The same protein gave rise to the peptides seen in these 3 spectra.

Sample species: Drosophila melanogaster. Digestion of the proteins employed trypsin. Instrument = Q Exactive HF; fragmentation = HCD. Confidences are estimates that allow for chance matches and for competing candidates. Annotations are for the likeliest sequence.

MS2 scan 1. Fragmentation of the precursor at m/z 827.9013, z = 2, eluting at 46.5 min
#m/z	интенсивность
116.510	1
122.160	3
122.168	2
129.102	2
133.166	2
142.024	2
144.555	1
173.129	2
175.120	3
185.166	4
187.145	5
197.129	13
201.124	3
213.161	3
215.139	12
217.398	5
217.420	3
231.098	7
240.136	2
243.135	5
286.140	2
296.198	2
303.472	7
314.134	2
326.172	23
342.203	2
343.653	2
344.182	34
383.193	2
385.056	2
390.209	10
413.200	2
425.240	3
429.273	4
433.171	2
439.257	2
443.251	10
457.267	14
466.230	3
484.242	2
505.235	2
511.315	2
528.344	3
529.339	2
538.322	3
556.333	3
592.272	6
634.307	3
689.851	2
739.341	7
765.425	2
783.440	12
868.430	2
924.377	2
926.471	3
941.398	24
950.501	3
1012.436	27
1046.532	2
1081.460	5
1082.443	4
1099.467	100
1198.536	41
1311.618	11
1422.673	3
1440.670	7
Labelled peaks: 175.120 (y1), 390.209 (y3), 505.235 (y4), 592.272 (y5), 739.341 (y6), 941.398 (y8), 1012.436 (y9), 1099.467 (y10), 1198.536 (y11), 1311.618 (y12), 1440.670 (y13), 215.139 (b2), 344.182 (b3), 457.267 (b4), 556.333 (b5), 924.377 (y8-NH3), 1081.460 (y10-H2O), 1082.443 (y10-NH3), 197.129 (b2-H2O), 326.172 (b3-H2O), 439.257 (b4-H2O), 538.322 (b5-H2O), 187.145 (a2), 429.273 (a4), 528.344 (a5), 185.166 (internal-LV-CO), 213.161 (internal-LV), 231.098 (internal-TE), 243.135 (internal-EL), 342.203 (internal-ELV), 443.251 (internal-TELV)
Best match: ITELVSADSFSDNTR (high, 99%)

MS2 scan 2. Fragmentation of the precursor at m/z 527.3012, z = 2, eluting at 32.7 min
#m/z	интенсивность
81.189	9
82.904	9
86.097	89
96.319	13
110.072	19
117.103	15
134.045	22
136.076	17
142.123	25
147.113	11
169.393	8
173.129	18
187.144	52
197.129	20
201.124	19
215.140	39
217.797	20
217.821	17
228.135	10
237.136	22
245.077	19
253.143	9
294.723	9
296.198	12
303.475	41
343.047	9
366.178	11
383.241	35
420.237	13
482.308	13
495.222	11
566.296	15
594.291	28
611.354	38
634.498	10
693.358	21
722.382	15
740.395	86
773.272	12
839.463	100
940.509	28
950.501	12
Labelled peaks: 147.113 (y1), 383.241 (y3), 482.308 (y4), 611.354 (y5), 740.395 (y6), 839.463 (y7), 420.237 (y7^2+), 940.509 (y8), 215.140 (b2), 722.382 (y6-H2O), 197.129 (b2-H2O), 296.198 (b3-H2O), 187.144 (a2), 173.129 (internal-TV-CO), 201.124 (internal-TV), 237.136 (internal-VH), 366.178 (internal-EVH), 495.222 (internal-EEVH), 86.097 (immonium L/I), 110.072 (immonium H)
Best match: LTVEEVHVK (high, 99%)

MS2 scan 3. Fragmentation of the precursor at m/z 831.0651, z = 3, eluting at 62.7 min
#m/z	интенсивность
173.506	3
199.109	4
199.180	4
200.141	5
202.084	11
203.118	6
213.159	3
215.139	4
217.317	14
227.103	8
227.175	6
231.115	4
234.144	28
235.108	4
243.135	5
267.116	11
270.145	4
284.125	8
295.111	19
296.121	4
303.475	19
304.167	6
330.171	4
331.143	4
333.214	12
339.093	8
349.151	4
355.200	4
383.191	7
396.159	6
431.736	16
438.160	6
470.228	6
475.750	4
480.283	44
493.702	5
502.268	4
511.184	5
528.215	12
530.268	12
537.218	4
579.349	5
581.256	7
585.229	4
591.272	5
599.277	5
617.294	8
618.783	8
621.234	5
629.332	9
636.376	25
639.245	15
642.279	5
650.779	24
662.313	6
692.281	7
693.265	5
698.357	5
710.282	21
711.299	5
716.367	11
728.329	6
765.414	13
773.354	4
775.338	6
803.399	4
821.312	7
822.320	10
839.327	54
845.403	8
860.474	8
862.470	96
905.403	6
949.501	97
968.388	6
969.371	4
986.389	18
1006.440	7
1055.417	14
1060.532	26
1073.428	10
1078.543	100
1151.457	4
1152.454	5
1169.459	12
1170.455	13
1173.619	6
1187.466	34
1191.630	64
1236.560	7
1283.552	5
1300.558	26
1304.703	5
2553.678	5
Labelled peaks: 234.144 (y2), 333.214 (y3), 480.283 (y4), 579.349 (y5), 636.376 (y6), 765.414 (y7), 862.470 (y8), 431.736 (y8^2+), 949.501 (y9), 1078.543 (y10), 1191.630 (y11), 1304.703 (y12), 295.111 (b2), 396.159 (b3), 511.184 (b4), 639.245 (b5), 710.282 (b6), 839.327 (b7), 986.389 (b8), 1073.428 (b9), 1187.466 (b10), 1300.558 (b11), 1060.532 (y10-H2O), 1173.619 (y11-H2O), 231.115 (b2-CH4SO), 621.234 (b5-H2O), 692.281 (b6-H2O), 693.265 (b6-NH3), 821.312 (b7-H2O), 968.388 (b8-H2O), 969.371 (b8-NH3), 1055.417 (b9-H2O), 1169.459 (b10-H2O), 1170.455 (b10-NH3), 1236.560 (b11-CH4SO), 267.116 (a2), 199.109 (internal-PE-CO), 199.180 (internal-LL-CO), 202.084 (internal-SN), 215.139 (internal-LE-CO), 227.103 (internal-PE), 227.175 (internal-LL), 235.108 (internal-FS), 243.135 (internal-LE), 284.125 (internal-PEG), 304.167 (internal-GVF), 331.143 (internal-FSN-H2O), 349.151 (internal-FSN), 383.191 (internal-PEGV), 629.332 (internal-PEGVFV)
Best match: M(+15.99)FTDQAEFSNLLESPEGVFVSK (high, 99%)

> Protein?
SD11922p (Spn55B, Q7JV69).

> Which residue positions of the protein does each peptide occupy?
ITELVSADSFSDNTR (146-160), LTVEEVHVK (260-268), MFTDQAEFSNLLESPEGVFVSK (292-313).

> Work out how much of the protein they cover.
Coverage: 46 of 374 residues, 12%.